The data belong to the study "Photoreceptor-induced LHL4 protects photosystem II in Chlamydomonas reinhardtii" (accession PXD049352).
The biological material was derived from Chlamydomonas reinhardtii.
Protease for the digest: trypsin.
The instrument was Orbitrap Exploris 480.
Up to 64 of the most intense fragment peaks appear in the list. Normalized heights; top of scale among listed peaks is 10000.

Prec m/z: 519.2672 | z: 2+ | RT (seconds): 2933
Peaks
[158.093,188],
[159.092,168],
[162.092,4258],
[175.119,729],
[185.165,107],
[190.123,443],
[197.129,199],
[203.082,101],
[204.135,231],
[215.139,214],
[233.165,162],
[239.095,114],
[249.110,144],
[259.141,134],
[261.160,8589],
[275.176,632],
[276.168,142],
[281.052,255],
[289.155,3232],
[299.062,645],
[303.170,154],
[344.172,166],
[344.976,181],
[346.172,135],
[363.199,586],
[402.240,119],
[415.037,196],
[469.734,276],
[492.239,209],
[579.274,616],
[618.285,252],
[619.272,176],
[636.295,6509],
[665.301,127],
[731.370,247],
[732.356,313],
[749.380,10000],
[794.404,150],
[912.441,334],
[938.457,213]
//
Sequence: [Delta:H(2)C(2)]-VYLGSESTR 0.70
Ions assigned:
m/z 175.119: y1
m/z 276.168: y2
m/z 363.199: y3
m/z 492.239: y4
m/z 579.274: y5
m/z 636.295: y6
m/z 749.380: y7
m/z 912.441: y8
m/z 289.155: b2
m/z 402.240: b3
m/z 158.093: y1-NH3
m/z 259.141: y2-NH3
m/z 346.172: y3-NH3
m/z 618.285: y6-H2O
m/z 619.272: y6-NH3
m/z 731.370: y7-H2O
m/z 732.356: y7-NH3
m/z 261.160: a2